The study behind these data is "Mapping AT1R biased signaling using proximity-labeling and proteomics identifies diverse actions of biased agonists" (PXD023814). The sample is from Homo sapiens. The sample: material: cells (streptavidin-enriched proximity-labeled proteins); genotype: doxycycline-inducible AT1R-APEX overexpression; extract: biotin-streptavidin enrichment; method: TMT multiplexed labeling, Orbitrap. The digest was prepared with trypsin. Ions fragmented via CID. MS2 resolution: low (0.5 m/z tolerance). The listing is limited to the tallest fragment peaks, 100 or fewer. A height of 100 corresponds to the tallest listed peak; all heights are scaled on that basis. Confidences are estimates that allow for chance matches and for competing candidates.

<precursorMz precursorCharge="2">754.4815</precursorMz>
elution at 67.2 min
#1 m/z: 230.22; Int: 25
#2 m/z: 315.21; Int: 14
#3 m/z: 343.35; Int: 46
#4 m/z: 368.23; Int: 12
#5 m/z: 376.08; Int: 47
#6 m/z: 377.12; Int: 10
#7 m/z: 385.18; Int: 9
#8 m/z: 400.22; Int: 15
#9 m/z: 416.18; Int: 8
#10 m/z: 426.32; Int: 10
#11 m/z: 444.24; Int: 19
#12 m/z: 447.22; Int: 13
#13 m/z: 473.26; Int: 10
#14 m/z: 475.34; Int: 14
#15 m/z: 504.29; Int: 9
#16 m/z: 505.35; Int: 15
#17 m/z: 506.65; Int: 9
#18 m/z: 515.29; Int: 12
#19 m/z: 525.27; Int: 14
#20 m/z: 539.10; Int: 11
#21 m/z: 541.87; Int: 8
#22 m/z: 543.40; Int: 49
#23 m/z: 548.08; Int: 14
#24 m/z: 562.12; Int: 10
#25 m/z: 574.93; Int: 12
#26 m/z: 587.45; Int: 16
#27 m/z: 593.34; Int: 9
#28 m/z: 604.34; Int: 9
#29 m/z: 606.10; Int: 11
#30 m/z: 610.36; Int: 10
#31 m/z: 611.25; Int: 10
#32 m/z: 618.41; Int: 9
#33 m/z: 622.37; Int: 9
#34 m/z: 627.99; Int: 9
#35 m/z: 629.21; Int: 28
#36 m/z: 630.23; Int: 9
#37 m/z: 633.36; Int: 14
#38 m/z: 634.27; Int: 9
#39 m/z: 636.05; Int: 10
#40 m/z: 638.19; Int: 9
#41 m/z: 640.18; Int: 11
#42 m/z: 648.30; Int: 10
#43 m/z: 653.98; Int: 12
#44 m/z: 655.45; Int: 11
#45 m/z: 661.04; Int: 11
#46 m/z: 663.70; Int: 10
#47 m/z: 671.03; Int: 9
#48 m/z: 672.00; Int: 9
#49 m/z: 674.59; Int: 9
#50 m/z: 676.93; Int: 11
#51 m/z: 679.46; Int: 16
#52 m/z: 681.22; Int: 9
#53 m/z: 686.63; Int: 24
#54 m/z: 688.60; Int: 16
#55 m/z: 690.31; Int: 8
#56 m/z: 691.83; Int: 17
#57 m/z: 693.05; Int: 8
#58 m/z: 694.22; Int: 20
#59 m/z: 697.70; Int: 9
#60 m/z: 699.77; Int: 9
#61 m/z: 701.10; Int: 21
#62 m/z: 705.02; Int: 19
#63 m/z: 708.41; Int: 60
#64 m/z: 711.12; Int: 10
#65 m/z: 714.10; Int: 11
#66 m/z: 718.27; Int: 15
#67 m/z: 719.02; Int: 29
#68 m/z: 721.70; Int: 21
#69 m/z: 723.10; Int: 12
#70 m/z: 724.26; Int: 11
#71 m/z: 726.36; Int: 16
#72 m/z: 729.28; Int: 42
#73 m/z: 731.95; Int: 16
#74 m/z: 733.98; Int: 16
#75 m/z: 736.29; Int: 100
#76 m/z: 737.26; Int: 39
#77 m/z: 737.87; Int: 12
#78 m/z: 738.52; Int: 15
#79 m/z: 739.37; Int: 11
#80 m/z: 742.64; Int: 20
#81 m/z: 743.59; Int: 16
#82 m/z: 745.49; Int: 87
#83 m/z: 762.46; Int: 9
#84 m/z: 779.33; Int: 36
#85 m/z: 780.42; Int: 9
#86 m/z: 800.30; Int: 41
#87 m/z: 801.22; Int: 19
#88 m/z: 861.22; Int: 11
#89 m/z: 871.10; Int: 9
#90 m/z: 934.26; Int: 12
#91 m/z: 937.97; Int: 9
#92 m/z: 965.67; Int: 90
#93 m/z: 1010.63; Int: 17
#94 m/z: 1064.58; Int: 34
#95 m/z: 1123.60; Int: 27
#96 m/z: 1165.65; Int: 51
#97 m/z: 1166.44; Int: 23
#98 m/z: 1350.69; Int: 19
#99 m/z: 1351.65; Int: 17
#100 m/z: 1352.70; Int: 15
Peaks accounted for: 385.18 (y_3 +PLR) | 708.41 (y_6 +PLL) | 779.33 (y_7 +A) | 965.67 (y_8 +W) | 1064.58 (y_9 +V) | 1165.65 (y_10 +T) | 343.35 (b_1 +[TMT6plex]-L) | 444.24 (b_2 +T) | 543.40 (b_3 +V) | 729.28 (b_4 +W) | 800.30 (b_5 +A) | 1010.63 (b_7 +PL) | 1123.60 (b_8 +L) | 426.32 (b_2-H2O) | 525.27 (b_3-H2O) | 315.21 (a_1) | 416.18 (a_2) | 515.29 (a_3) | 745.49 (precursor-H2O++) | 780.42 (y_7 M+1) | 801.22 (b_5 M+1)
Best hit: [TMT6plex]-LTVWAPLLPLR
Reliability: 0.99
Other possibilities: nothing close
Modified residues: a TMT 6/10/11-plex tag on the N-terminus
Elemental formula: C71[13C]4H123N16[15N]O15
Theoretical neutral mass: 1506.9489 Da
Explained intensity: 37%
Cleavages seen: 7 of 10
Source protein: Transmembrane protein 132A (TMEM132A, Q24JP5)
Protein positions: 488-498
Observed mass: 1506.948 Da